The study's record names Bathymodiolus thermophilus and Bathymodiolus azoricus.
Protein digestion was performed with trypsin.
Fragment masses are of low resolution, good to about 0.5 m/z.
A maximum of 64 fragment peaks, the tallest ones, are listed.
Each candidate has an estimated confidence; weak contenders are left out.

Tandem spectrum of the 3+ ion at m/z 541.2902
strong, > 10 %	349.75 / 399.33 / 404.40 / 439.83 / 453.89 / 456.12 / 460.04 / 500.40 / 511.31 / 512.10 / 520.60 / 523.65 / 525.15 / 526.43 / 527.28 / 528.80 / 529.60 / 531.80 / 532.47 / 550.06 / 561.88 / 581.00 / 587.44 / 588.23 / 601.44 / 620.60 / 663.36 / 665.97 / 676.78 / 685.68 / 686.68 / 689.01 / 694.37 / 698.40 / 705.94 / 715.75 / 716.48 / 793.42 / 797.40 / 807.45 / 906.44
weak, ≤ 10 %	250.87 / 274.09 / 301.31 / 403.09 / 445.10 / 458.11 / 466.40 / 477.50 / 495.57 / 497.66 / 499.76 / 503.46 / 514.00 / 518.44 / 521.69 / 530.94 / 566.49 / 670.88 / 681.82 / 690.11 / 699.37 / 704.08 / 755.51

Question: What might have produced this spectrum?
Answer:
* INHTVELVDTPEVR	near certain, 99%

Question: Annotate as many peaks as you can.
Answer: 250.87 y4++, 301.31 y5++, 404.40 b7++, 453.89 b8++, 466.40 b4, 500.40 y4, 511.31 b9++, 529.60 y9++, 561.88 b10++, 601.44 y5, 665.97 b12-H2O++, 694.37 b6, 716.48 y6, 807.45 b7

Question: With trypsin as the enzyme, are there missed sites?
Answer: No, none.